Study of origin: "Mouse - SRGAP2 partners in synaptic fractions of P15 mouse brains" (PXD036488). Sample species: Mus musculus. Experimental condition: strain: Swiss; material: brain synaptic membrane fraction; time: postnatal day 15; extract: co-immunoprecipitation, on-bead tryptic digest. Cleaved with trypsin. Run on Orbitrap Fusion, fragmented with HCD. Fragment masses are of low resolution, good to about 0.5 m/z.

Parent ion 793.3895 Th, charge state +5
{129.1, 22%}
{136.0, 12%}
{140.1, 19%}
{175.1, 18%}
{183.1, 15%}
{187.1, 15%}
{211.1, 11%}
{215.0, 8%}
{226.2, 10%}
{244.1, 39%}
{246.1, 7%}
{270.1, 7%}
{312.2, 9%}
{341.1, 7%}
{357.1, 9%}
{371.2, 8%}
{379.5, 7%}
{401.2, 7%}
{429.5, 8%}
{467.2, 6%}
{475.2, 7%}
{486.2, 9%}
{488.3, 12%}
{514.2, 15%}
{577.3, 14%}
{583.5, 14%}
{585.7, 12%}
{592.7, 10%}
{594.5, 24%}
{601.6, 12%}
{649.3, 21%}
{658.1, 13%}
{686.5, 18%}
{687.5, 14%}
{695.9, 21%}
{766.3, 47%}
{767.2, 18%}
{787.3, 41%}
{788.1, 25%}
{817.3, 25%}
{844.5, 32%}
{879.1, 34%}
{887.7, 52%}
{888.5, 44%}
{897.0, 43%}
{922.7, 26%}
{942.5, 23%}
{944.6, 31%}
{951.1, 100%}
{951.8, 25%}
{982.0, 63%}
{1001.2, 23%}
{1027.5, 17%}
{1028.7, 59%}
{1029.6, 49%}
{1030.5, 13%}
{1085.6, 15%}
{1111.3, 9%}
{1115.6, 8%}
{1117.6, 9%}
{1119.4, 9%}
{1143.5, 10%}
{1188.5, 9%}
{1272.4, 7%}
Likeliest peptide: AFRSDSHGLGSSLTDSSSLGVGASCRPSSQPIMSQNLPK with an M+1 precursor (prob. 90%); else AFRSDSHGLGSSLTDSSSLGVGASCRPSSQ[+0.9840]PIMSQNLPK (prob. 10%)
Deamidation and a 13C precursor both add about 1 Da.
Modifications: none
Elemental formula: C164H269N51O59S2
Monoisotopic mass: 3960.9058 Da
Share of listed intensity explained: 44%
Backbone bonds with an ion: 13 of 38
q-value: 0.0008
Protein's organism: Mus musculus
Precursor neutral mass: 3961.911 Da (M+1 peak)
Order taken from the database: A1-D5, S6-H7, G8-L9, G10-S11, S12-D15, L19-G20, A23-Q30, P31-I32, M33-N36, P38-K39
Peak identities, taking the likeliest candidate: y18^2 951.1; b20^2 982.0; y20^2 or b10 1028.7; b15^2 766.3; b18^2 897.0; y2 244.1; b19-H2O^2 944.6; y17^2 922.7; y7 817.3; y1-H2O 129.1; y6 or y20^3 686.5; y9 1027.5; y21^2 1085.6; y9^2 514.2; b5 577.3; y2-H2O 226.2; y3 357.1; b9^2 486.2; b11 1115.6; b7^2 401.2